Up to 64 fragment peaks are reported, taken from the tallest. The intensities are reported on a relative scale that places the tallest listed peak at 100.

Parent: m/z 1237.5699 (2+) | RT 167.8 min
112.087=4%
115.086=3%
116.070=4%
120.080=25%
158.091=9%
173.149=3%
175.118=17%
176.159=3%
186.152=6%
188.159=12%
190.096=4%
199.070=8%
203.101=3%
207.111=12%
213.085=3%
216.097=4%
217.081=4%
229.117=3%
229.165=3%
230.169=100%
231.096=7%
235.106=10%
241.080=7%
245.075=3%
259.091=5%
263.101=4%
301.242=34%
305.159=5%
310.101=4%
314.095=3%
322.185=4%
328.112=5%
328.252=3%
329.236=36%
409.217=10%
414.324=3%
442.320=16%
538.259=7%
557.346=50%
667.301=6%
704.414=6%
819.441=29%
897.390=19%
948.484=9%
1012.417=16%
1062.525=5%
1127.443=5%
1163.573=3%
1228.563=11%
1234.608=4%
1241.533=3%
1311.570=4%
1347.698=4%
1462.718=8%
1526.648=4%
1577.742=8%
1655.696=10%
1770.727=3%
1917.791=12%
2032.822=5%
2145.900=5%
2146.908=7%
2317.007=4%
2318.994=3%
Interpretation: (+229.16)-VIDFDENTALDDTEEESFR
Probability correct: 0.99
Formula: C103[13C]4H161N24[15N]O42 | Backbone bonds with an ion: 17 of 18 | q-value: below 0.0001 | Protein: Reticulocalbin-2 (Rcn2, Q62703) | Protein positions: 133-151 | Neutral mass: 2473.125 Da | Residues the ladder does not order: T13-E14
Peak labels:
230.169 → tag ion
557.346 → b3
329.236 → b1
301.242 → a1
819.441 → b5
120.080 → Imm-F
897.390 → y7
175.118 → y1
1012.417 → y8
442.320 → b2
207.111 → internal SF-CO
1917.791 → y16
1228.563 → parent-H2O++
235.106 → internal SF
1655.696 → y14
409.217 → y3
948.484 → b6
158.091 → y1-NH3
199.070 → internal DT-H2O
1577.742 → b12
1462.718 → b11
241.080 → internal EE-H2O
231.096 → internal TE
538.259 → y4
2146.908 → y18 isotope
704.414 → b4
667.301 → y5
1062.525 → b7
2032.822 → y17
1127.443 → y9
259.091 → internal EE
2145.900 → y18
305.159 → y2-NH3
1347.698 → b10
1234.608 → b9
1526.648 → y13
217.081 → internal DT
322.185 → y2
1311.570 → y11
112.087 → Imm-R-NH3
263.101 → internal DF
216.097 → internal NT
203.101 → internal TE-CO
414.324 → a2
1163.573 → b8
229.117 → internal ID
213.085 → internal TE-H2O
1770.727 → y15
245.075 → internal DE

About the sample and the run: The study covers Mus musculus and Rattus norvegicus. Digestion: trypsin. Spectra from Q Exactive HF.